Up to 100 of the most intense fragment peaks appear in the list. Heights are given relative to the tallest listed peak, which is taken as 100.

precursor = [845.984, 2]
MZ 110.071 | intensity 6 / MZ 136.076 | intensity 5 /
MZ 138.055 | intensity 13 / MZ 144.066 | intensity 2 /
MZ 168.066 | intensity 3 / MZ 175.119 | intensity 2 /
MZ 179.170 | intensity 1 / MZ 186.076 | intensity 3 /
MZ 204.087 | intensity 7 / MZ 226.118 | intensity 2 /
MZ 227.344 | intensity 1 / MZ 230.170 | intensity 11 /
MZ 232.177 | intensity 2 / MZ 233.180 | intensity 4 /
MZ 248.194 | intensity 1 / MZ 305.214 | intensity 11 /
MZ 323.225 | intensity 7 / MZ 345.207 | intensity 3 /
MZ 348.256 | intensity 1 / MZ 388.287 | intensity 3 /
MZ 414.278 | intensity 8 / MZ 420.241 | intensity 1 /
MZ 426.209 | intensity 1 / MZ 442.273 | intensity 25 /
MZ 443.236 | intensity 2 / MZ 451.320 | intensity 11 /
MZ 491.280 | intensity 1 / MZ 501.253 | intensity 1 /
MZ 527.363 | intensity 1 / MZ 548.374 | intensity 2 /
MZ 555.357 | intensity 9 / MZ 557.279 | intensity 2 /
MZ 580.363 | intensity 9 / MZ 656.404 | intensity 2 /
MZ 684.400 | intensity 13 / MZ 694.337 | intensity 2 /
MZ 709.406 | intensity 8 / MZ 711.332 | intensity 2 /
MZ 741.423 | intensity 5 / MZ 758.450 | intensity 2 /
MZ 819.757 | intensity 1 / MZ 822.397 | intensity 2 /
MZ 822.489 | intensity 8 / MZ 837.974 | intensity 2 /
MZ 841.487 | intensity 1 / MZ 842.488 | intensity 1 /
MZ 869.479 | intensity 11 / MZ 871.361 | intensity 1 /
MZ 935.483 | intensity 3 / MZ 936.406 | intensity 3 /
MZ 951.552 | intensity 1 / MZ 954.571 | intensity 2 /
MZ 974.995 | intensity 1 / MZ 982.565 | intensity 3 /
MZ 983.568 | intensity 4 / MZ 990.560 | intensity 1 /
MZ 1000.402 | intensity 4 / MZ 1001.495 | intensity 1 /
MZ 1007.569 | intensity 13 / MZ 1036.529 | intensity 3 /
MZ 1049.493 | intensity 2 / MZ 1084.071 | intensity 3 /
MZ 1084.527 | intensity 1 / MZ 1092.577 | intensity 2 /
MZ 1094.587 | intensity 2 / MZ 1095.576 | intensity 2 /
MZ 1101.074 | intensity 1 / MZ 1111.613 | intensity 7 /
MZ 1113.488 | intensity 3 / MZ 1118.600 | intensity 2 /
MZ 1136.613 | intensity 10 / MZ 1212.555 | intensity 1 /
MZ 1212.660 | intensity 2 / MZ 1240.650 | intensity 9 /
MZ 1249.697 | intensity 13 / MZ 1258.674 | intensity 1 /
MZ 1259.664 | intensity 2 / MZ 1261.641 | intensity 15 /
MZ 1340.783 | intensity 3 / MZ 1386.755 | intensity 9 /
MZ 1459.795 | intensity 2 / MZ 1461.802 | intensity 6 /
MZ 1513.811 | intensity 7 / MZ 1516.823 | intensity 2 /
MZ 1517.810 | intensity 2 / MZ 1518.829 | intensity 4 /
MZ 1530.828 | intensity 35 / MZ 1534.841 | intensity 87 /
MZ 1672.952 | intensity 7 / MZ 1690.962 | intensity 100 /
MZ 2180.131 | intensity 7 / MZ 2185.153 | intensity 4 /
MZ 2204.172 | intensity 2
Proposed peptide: (tmtpro)-HLEGQLEEK(tmtpro)
Confidence: high
Other contenders: -
Mods: a TMTpro tag on the N-terminus and a TMTpro tag on K9; Chemical formula: C62[13C]14H125N15[15N]4O23; Calculated mass: 1689.9547 Da; Backbone bonds with an ion: 8 of 8; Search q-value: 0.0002; Protein's organism: Rattus norvegicus; Observed mass: 1689.953 Da
Matched peaks:
y1: 451.320
y2: 580.363
y3: 709.406
y4: 822.489
y6: 1007.569
y7: 1136.613
y8: 1249.697
b1: 442.273
b2: 555.357
b3: 684.400
b4: 741.423
b5: 869.479
b6: 982.565
b7: 1111.613
b8: 1240.650
y7-H2O: 1118.600
b7-NH3: 1094.587
a1: 414.278
a2: 527.363
a3: 656.404
a5: 841.487
a6: 954.571
a8: 1212.660
prec: 1690.962
H immonium: 110.071
cleaved tag: 305.214
a5 13C: 842.488

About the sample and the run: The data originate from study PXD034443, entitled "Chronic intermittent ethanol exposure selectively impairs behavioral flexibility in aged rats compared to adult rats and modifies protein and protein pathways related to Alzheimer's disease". organism=Rattus norvegicus. Protein digestion was performed with trypsin. Run on Q Exactive HF.